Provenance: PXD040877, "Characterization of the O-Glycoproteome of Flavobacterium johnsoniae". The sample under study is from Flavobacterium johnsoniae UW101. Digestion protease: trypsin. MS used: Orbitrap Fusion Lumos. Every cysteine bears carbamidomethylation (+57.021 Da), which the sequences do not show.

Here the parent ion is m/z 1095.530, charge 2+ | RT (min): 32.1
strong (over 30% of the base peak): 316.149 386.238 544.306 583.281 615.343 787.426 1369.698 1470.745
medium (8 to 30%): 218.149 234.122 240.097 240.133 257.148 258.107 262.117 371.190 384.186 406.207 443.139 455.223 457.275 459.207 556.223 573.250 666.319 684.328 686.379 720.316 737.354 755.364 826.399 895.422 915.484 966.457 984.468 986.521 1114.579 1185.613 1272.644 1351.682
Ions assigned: y2+ = 218.149; y4+ = 386.238; y5+ = 457.275; y6+ = 544.306; y7+ = 615.343; y8+ = 686.379; y9+ = 787.426; y10+ = 915.484; y11+ = 986.521; y12+ = 1114.579; y13+ = 1185.613; y14+ = 1272.644; y15+ = 1369.698; y16+ = 1470.745; b3+ = 316.149; b4+ = 459.207; b5+ = 573.250; b6+ = 720.316; y15-H2O+ = 1351.682; b5-NH3+ = 556.223; int NF-CO = 234.122; int E(+14.02)N-H2O = 240.097; int APA = 240.133; int IE(+14.02) = 257.148; int E(+14.02)N = 258.107; int NF = 262.117; int IE(+14.02)N = 371.190; int PSAQ = 384.186; int PSAQA = 455.223; int PSAQAQ = 583.281
Top hit: SDIE(+14.02)NFTPSAQAQTAASAPAAK - 0.90
Formula: C93H148N26O35 | Theoretical neutral mass: 2189.0600 Da | Intensity explained: 86% | Cleavages seen: 17 of 21 | Source protein: Dihydrolipoamide acetyltransferase component of pyruvate dehydrogenase complex (Fjoh_1552, A5FJN7) | Position in protein: 281-302 | Precursor neutral mass: 2189.045 Da | Order not fixed by the main ion series: S1-I3, P19-A20, A21-K22